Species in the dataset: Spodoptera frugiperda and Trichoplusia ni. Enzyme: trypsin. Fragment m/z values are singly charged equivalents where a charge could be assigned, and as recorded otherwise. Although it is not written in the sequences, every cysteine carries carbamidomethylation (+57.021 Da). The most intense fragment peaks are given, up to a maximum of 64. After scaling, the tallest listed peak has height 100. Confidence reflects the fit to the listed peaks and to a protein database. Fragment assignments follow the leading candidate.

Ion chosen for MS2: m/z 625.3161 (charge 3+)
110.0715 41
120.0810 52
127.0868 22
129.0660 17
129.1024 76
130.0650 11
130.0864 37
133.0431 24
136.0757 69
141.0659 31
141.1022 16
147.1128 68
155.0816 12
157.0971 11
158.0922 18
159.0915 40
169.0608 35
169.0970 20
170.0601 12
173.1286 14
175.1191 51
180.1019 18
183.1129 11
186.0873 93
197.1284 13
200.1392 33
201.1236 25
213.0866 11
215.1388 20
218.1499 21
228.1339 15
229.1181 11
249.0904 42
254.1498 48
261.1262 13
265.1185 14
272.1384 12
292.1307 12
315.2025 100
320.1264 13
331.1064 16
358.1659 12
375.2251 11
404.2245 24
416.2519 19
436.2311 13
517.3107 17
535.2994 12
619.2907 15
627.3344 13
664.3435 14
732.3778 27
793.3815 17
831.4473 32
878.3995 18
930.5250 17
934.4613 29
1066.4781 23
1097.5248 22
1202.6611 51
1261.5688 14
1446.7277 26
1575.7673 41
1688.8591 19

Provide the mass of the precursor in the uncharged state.
1872.926 Da [(m/z − 1.00728) × 3].

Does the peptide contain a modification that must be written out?
No, none to report.

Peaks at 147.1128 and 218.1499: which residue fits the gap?
The observed gap, 71.0371, agrees with the residue mass of alanine (A), 71.0371.

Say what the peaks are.
147.11 is y1+; 218.15 is y2+; 315.20 is y3+; 416.25 is y4+; 1202.66 is y11+; 1446.73 is y13+; 1575.77 is y14+; 1688.86 is y15+; 186.09 is b2+; 129.10 is y1-H2O+; 130.09 is y1-NH3+; 200.14 is y2-H2O+; 201.12 is y2-NH3+; 169.06 is b2-NH3+; 158.09 is a2+

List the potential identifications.
- ANIEEDLRGETMVTPAK	99%

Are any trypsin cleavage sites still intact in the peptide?
1 missed, following R8.

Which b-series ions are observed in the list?
b2.

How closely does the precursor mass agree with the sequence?
We calculate m/z 625.3157, so the error is +0.7 ppm.